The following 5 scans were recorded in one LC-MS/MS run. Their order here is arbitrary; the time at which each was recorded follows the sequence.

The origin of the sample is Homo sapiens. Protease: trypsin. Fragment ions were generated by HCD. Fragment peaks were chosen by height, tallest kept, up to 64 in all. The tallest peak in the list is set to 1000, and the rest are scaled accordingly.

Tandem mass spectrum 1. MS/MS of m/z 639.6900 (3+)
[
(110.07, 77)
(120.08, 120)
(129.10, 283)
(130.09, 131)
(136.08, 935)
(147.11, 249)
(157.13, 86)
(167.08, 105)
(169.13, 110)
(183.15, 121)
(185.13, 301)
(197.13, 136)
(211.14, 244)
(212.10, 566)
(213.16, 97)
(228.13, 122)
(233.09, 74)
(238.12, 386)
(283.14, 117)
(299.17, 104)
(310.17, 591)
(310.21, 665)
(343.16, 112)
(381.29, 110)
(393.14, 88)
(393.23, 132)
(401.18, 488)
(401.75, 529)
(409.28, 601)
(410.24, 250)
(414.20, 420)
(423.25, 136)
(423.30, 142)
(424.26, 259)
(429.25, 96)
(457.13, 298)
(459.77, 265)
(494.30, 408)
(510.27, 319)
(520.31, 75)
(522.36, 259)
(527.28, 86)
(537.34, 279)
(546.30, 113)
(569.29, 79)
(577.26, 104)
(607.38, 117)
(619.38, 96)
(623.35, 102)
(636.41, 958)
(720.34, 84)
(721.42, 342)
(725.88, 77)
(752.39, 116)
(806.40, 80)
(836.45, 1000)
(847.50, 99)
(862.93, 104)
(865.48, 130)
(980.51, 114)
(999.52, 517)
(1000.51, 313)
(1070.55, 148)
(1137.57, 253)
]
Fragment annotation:
| m/z | ion |
|---|---|
| 836.45 | y7 |
| 636.41 | b6 |
| 136.08 | Y immonium |
| 310.21 | b3 |
| 409.28 | b4 |
| 310.17 | y2 |
| 212.10 | internal-NP |
| 999.52 | y8 |
| 414.20 | internal-DNLA |
| 494.30 | y4 |
| 721.42 | y6 |
| 185.13 | internal-LA |
| 129.10 | y1-H2O |
| 537.34 | internal-PIVIN |
| 522.36 | b5 |
| 424.26 | internal-VINP |
| 147.11 | y1 |
| 211.14 | internal-PI |
| 1070.55 | y9 |
| 423.25 | y3 |
| 197.13 | b2 |
| 130.09 | y1-NH3 |
| 228.13 | internal-IN |
| 183.15 | internal-PI-CO |
| 283.14 | internal-PNA |
| 607.38 | y5 |
| 343.16 | internal-DNL |
| 169.13 | a2 |
| 381.29 | a4 |
| 299.17 | internal-NLA |
| 847.50 | b8 |
| 213.16 | internal-IV |
| 619.38 | b6-NH3 |
| 393.14 | internal-YDN |
| 157.13 | internal-LA-CO |
Peptide call: VPIVINPNAYDNLAIYK
Certainty: secure, 99%
tR = 50.9 min

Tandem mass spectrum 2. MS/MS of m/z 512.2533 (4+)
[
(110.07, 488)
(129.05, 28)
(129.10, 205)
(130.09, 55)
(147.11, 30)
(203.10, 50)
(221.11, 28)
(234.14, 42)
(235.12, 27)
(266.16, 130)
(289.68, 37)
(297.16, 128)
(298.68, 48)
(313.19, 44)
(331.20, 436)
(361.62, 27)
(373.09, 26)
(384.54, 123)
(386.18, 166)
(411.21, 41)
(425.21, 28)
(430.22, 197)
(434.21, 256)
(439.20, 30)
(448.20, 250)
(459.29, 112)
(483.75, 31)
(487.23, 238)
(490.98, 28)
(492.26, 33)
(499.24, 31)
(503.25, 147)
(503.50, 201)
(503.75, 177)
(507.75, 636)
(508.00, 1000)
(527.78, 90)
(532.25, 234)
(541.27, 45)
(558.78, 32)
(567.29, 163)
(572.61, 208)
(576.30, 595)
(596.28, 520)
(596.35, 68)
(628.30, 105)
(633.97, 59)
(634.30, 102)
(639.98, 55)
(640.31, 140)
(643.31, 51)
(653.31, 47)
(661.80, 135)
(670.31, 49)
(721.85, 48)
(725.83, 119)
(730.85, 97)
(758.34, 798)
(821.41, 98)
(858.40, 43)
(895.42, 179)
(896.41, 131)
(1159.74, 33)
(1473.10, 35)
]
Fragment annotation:
| m/z | ion |
|---|---|
| 508.00 | precursor-NH3^4 |
| 758.34 | b7 |
| 507.75 | precursor-H2O^4 |
| 576.30 | y10^2 |
| 596.28 | b11^2 |
| 110.07 | H immonium |
| 331.20 | y3 |
| 448.20 | b8^2 |
| 487.23 | b4 |
| 532.25 | b10^2 |
| 572.61 | b15^3 |
| 129.10 | y1-H2O |
| 430.22 | y11^3 |
| 386.18 | b3 |
| 567.29 | y10-H2O^2 |
| 661.80 | b12^2 |
| 266.16 | internal-HK |
| 297.16 | internal-PAQ |
| 384.54 | y10^3 |
| 725.83 | b13^2 |
| 459.29 | y4 |
| 634.30 | b17^3 M+1 |
| 730.85 | y13^2 |
| 527.78 | y9^2 |
| 596.35 | y5 |
| 633.97 | b17^3 |
| 130.09 | y1-NH3 |
| 643.31 | b6 |
| 298.68 | y5^2 |
| 721.85 | y13-H2O^2 |
| 313.19 | y3-H2O |
| 858.40 | b15^2 |
| 234.14 | y2 |
| 289.68 | y5-H2O^2 |
| 492.26 | y8^2 |
| 483.75 | y8-NH3^2 |
| 439.20 | b8-H2O^2 |
| 147.11 | y1 |
| 235.12 | internal-HP |
Peptide call: RNDTVGDHPAQMQHKPSK
Certainty: secure, 99%
tR = 22.8 min

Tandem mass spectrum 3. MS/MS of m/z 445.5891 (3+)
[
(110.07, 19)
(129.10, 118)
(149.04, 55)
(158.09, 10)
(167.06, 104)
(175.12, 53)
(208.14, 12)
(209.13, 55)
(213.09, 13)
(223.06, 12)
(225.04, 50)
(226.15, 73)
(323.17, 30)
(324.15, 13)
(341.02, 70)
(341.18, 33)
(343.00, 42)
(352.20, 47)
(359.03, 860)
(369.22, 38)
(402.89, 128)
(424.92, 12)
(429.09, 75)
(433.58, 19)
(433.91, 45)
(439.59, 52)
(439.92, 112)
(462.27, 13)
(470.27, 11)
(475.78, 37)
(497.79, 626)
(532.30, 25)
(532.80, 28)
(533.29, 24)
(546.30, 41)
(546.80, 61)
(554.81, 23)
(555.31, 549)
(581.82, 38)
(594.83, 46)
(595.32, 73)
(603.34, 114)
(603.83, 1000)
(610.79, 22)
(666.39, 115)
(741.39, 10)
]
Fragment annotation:
| m/z | ion |
|---|---|
| 603.83 | y11^2 |
| 497.79 | y9^2 |
| 555.31 | y10^2 |
| 402.89 | y11^3 |
| 666.39 | y6 |
| 439.92 | precursor-NH3^3 |
| 595.32 | y11-NH3^2 |
| 226.15 | b2 |
| 546.80 | y10-NH3^2 |
| 209.13 | b2-NH3 |
| 175.12 | y1 |
| 439.59 | precursor-H2O^3 |
| 352.20 | y3-NH3 |
| 594.83 | y11-H2O^2 |
| 546.30 | y10-H2O^2 |
| 369.22 | y3 |
| 341.18 | b3 |
| 323.17 | b3-H2O |
| 462.27 | y8^2 |
| 324.15 | b3-NH3 |
| 213.09 | internal-PN(+0.98) |
| 208.14 | b2-H2O |
| 470.27 | y4 |
| 158.09 | y1-NH3 |
Peptide call: KPN(+0.98)ATRPVTPPR
Certainty: secure, 99%
tR = 25.6 min

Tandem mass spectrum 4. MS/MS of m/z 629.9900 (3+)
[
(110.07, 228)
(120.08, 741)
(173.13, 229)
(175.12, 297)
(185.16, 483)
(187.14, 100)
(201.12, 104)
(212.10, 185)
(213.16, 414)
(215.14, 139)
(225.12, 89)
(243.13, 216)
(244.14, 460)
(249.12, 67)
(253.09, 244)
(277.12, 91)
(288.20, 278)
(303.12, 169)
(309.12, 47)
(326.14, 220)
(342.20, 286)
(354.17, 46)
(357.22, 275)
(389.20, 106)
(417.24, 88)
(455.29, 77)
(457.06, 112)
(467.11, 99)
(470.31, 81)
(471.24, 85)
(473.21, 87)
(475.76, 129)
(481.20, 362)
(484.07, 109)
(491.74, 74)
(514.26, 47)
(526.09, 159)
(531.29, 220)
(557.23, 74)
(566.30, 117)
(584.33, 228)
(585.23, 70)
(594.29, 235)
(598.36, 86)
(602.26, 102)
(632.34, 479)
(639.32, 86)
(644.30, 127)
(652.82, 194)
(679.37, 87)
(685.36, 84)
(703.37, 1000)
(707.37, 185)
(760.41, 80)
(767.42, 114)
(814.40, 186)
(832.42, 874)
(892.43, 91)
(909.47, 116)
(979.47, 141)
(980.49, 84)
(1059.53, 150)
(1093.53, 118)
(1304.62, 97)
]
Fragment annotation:
| m/z | ion |
|---|---|
| 703.37 | y6 |
| 832.42 | y7 |
| 120.08 | F immonium |
| 185.16 | a2 |
| 632.34 | y5 |
| 213.16 | b2 |
| 175.12 | y1 |
| 342.20 | b3 |
| 288.20 | y2 |
| 584.33 | b5 |
| 326.14 | internal-PNN |
| 531.29 | y4 |
| 243.13 | internal-LE |
| 652.82 | y11^2 |
| 814.40 | y7-H2O |
| 212.10 | internal-PN |
| 215.14 | internal-LE-CO |
| 644.30 | y11-NH3^2 |
| 1093.53 | y9 |
| 909.47 | b8 |
| 602.26 | internal-PNNFE |
| 1304.62 | y11 |
| 277.12 | internal-FE |
| 225.12 | internal-LE-H2O |
| 417.24 | y3 |
| 473.21 | internal-PNNF |
| 685.36 | y6-H2O |
| 455.29 | b4 |
| 249.12 | internal-FE-CO |
| 514.26 | y4-NH3 |
Peptide call: VLELEPNNFEATNELR
Certainty: probable, 90%
tR = 45.9 min

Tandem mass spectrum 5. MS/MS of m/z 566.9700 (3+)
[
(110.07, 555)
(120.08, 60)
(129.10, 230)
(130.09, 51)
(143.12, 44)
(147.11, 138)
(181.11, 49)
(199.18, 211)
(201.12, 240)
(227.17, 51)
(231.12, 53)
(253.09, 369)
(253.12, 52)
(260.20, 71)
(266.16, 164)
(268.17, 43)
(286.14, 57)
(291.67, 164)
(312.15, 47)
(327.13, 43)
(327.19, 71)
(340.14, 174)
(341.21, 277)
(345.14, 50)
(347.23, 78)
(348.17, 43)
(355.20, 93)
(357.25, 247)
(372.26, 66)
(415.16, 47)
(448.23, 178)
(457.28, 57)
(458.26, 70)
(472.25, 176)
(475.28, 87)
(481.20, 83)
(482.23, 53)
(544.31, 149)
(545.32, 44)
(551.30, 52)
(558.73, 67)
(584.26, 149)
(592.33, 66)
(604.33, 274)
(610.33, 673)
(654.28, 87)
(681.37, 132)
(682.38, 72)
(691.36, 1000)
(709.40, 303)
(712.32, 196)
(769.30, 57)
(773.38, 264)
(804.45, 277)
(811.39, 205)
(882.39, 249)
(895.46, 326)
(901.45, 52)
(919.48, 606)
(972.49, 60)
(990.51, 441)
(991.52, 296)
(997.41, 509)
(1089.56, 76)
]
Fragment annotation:
| m/z | ion |
|---|---|
| 691.36 | y6 |
| 610.33 | b6 |
| 919.48 | y8 |
| 110.07 | H immonium |
| 990.51 | y9 |
| 895.46 | b9 |
| 709.40 | b7 |
| 991.52 | b10-NH3 |
| 804.45 | y7 |
| 604.33 | y5 |
| 201.12 | internal-LS |
| 129.10 | y1-H2O |
| 448.23 | b9^2 |
| 266.16 | b2 |
| 147.11 | y1 |
| 355.20 | b7^2 |
| 475.28 | y4 |
| 347.23 | y3 |
| 1089.56 | y10 |
| 260.20 | y2 |
| 458.26 | y4-NH3 |
| 592.33 | b6-H2O |
| 972.49 | y9-H2O |
| 286.14 | internal-VAD |
| 457.28 | y4-H2O |
| 901.45 | y8-H2O |
| 130.09 | y1-NH3 |
| 345.14 | internal-SEQ |
| 327.13 | internal-SEQ-H2O |
Peptide call: KHSSGIVADLSEQSLK
Certainty: secure, 99%
tR = 37.6 min